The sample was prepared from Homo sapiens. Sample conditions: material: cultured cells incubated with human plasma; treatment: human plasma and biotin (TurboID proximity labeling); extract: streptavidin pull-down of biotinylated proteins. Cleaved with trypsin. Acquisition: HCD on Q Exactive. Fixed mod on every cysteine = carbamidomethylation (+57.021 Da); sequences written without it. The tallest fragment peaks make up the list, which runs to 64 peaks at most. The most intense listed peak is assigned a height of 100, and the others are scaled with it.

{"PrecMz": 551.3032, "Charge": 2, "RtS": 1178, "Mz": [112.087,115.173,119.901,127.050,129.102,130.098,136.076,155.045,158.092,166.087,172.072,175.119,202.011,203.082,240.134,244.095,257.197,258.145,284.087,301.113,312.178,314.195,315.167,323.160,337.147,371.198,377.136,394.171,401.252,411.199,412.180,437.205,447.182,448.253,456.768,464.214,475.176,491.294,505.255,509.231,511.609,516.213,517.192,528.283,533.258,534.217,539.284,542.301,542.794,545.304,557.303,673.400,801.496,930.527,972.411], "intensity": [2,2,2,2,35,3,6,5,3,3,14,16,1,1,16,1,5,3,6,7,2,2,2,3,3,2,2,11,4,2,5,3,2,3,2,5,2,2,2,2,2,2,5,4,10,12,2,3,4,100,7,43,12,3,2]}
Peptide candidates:
#1 GNEKKPSSVR | high
Modifications: none; Matched intensity: 67%; Bonds covered: 7 of 9; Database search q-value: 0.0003; From protein: Low-density lipoprotein receptor (LDLR, P01130); Protein positions: 779-788; Organism: Homo sapiens
Peak identities: 175.119 -> y1; 448.253 -> y4; 545.304 -> y5; 673.400 -> y6; 801.496 -> y7; 401.252 -> y7 2+; 930.527 -> y8; 172.072 -> b2; 301.113 -> b3; 557.303 -> b5; 371.198 -> b7 2+; 158.092 -> y1-NH3; 528.283 -> y5-NH3; 456.768 -> y8-H2O 2+; 155.045 -> b2-NH3; 284.087 -> b3-NH3; 411.199 -> b4-H2O; 412.180 -> b4-NH3; 542.301 -> p-H2O 2+; 542.794 -> p-NH3 2+; 240.134 -> internal EK-H2O; 257.197 -> internal KK; 258.145 -> internal EK; 112.087 -> imm. R-NH3